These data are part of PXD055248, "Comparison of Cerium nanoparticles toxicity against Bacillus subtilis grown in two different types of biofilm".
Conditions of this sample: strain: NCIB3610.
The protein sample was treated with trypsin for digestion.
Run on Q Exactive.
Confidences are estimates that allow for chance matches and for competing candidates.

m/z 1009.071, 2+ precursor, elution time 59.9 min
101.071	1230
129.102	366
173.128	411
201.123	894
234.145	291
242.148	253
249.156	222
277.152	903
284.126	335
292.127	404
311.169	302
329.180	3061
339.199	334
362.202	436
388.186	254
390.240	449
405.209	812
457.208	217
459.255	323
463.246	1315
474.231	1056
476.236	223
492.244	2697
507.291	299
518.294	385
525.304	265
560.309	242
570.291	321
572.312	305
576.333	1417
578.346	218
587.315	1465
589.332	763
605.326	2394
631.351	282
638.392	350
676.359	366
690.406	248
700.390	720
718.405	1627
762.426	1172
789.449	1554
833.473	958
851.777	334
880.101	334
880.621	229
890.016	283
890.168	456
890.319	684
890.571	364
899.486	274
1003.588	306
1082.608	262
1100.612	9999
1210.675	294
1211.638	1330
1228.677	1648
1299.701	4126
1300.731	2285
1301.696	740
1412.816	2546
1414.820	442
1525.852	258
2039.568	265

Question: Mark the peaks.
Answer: y2 234.145; y4 362.202; y5 463.246; y6 576.333; y8 762.426; y9 833.473; y11 1003.588; y12 1100.612; y13 1228.677; y14 1299.701; y15 1412.816; b2 201.123; b3 329.180; b4 492.244; b5 605.326; b6 718.405; b7 789.449; y1-H2O 129.102; y12-H2O 1082.608; y13-H2O 1210.675; b3-H2O 311.169; b4-H2O 474.231; b5-H2O 587.315; b6-H2O 700.390; b8-H2O 899.486; a2 173.128; internal LQ 242.148; internal YL 277.152; internal QY 292.127; internal PAVA 339.199; internal YLL 390.240; internal LQY 405.209; internal LQYL 518.294; internal PAVASV 525.304; imm. Q 101.071

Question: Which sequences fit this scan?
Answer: SLQYLLAQPAVASVITGASK
Match confidence: high
Lower-ranked matches: none close

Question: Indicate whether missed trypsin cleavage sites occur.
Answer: No site was missed.